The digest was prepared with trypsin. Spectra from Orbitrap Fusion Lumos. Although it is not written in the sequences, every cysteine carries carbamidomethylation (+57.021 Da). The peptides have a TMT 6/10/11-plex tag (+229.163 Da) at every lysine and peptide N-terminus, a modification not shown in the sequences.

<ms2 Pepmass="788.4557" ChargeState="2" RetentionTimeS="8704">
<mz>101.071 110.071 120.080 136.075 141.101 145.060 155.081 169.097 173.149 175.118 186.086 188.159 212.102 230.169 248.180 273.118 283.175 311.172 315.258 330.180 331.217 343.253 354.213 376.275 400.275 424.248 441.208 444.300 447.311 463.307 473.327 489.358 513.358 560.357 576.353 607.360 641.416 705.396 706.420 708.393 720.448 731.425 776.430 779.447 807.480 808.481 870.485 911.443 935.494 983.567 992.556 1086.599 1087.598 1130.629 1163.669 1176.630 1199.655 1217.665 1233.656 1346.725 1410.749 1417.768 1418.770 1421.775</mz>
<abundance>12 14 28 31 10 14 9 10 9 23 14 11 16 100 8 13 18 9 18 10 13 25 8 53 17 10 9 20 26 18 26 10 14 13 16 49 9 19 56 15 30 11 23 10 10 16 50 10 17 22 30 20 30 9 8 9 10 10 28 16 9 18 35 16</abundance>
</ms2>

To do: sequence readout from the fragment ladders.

The uncharged mass of the precursor at m/z 788.4557 (2+) is 1574.897 Da.

Series: y; read from: C-terminus; start: water plus a proton (19.018):
y1 175.118: +156.100 = R
y ion 706.420: +531.302 = unidentified residues
y ion 935.494: +229.074 = maybe D + N; order not shown
y ion 1176.630: +241.136 = maybe L/I + Q; order not shown
y ion 1233.656: +57.026 = G
Step from the last y ion to MH+: 342.25 = L/I with the terminal +229.16

The b ions, taken from the N-terminus, build up from a proton (1.007):
b1 343.253: +342.246 = L/I with the terminal +229.16
b2 400.275: +57.022 = G
b3 513.358: +113.083 = L/I
b4 641.416: +128.058 = Q
b6 870.485: +229.069 = maybe D + N; order not shown
b7 983.567: +113.082 = L/I
b8 1130.629: +147.062 = F
b9 1217.665: +87.036 = S
Between the last b ion and the whole peptide (MH+ - H2O): 340.23 = unidentified residues

Across the two ladders, b 1217.665 to the complement of y 175.118: 184.13 = maybe A + L/I; order not shown

Result: LGLQ[229.069]LFS[184.13]R, incomplete where a mass is shown. Read L as L or I.

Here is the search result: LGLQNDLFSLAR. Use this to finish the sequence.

229.069 Da is ND, whose residues add up to 229.070.
184.13 Da is LA, whose residues add up to 184.121.
The peptide's calculated mass is 1574.898 Da.

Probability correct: 0.99
Identified fragments: 230.17 tag ion, 706.42 y(6), 870.49 b(6), 120.08 imm(F), 1233.66 y(11), 343.25 b(1), 175.12 y(1), 983.57 b(7), 315.26 a(1), 400.28 b(2), 935.49 y(8), 513.36 b(3), 101.07 imm(Q), 1199.66 b(9)-18, 1217.67 b(9), 779.45 precursor-18^2+, 1176.63 y(10), 641.42 b(4), 1130.63 b(8)